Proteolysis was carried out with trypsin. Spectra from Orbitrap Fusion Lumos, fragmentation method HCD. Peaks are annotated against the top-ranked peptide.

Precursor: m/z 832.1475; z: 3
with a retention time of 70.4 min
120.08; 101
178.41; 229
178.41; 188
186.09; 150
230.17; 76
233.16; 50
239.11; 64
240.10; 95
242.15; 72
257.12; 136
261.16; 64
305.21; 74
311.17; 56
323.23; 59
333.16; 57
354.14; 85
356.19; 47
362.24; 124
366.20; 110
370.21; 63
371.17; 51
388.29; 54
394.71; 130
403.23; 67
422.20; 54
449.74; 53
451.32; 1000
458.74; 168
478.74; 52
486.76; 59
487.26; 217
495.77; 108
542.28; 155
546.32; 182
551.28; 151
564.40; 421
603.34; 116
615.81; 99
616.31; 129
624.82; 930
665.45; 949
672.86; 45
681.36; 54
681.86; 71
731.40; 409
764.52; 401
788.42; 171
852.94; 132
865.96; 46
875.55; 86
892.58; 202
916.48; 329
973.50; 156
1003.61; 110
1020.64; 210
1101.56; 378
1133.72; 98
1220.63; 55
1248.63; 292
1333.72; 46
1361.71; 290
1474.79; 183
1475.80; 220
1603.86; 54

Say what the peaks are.
451.32 = y1 +K(tmtpro) | 564.40 = y2 +L | 665.45 = y3 +T | 764.52 = y4 +V | 892.58 = y5 +Q | 1020.64 = y6 +Q | 1133.72 = y7 +I | 362.24 = b1 +(tmtpro)-G | 546.32 = b3 +PS | 603.34 = b4 +G | 731.40 = b5 +Q | 788.42 = b6 +G | 916.48 = b7 +Q | 973.50 = b8 +G | 1101.56 = b9 +Q | 1248.63 = b10 +F | 1361.71 = b11 +L | 1474.79 = b12 +I | 875.55 = y5-NH3 | 1003.61 = y6-NH3 | 1220.63 = a10 | 1333.72 = a11 | 186.09 = int. GQ | 233.16 = int. FL-CO | 242.15 = int. IQ | 257.12 = int. QQ | 261.16 = int. FL | 333.16 = int. GQF | 356.19 = int. QQV | 370.21 = int. IQQ | 371.17 = int. GQGQ | 120.08 = immonium F | 305.21 = tag ion | 1475.80 = b12 iso1

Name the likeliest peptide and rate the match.
(tmtpro)-GPSGQGQGQFLIQQVTLK(tmtpro), 99%

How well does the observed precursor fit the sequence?
Error in ppm: +0.2 (calculated m/z 832.1473).

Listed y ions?
y1, y2, y3, y4, y5, y6 and y7.